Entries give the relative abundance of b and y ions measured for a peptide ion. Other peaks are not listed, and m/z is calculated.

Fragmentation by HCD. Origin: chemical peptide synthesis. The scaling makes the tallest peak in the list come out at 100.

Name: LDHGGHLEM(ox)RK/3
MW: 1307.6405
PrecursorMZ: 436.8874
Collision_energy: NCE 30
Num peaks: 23
147.113 20 y1
225.628 6 y3 2+
229.118 25 b2
290.150 3 y4 2+
303.214 3 y2
309.143 30 b6 2+
346.692 32 y5 2+
365.685 12 b7 2+
366.177 26 b3
415.221 8 y6 2+
430.206 8 b8 2+
443.732 9 y7 2+
450.249 23 y3
472.243 77 y8 2+
480.220 8 b5
540.772 100 y9 2+
579.292 48 y4
581.775 3 b10 2+
598.285 69 y10 2+
617.279 39 b6
692.376 18 y5
886.456 5 y7
943.478 14 y8

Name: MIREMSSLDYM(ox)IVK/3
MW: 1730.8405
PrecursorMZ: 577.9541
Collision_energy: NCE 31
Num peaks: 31
147.113 25 y1
201.120 9 b3 2+
245.132 6 b2
246.181 17 y2
265.641 3 b4 2+
331.162 3 b5 2+
335.186 4 y5 2+
359.265 14 y3
374.678 3 b6 2+
392.699 2 y6 2+
401.233 6 b3
418.194 2 b7 2+
449.241 4 y7 2+
506.301 14 y4
530.276 17 b4
532.249 4 b9 2+
613.781 3 b10 2+
661.316 25 b5
669.364 42 y5
744.365 12 y12 2+
748.348 26 b6
784.391 100 y6
800.907 15 y13 2+
835.380 74 b7
897.475 18 y7
948.464 6 b8
984.507 11 y8
1063.491 11 b9
1071.539 5 y9
1226.554 2 b10
1373.590 2 b11

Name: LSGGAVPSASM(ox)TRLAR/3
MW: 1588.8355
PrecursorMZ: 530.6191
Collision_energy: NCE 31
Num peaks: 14
175.119 4 y1
201.123 13 b2
315.166 1 b4
382.216 1 y6 2+
386.203 5 b5
485.272 3 b6
504.766 3 y9 2+
553.293 100 y10 2+
602.827 16 y11 2+
638.346 7 y12 2+
666.856 10 y13 2+
695.367 68 y14 2+
738.883 58 y15 2+
1105.578 3 y10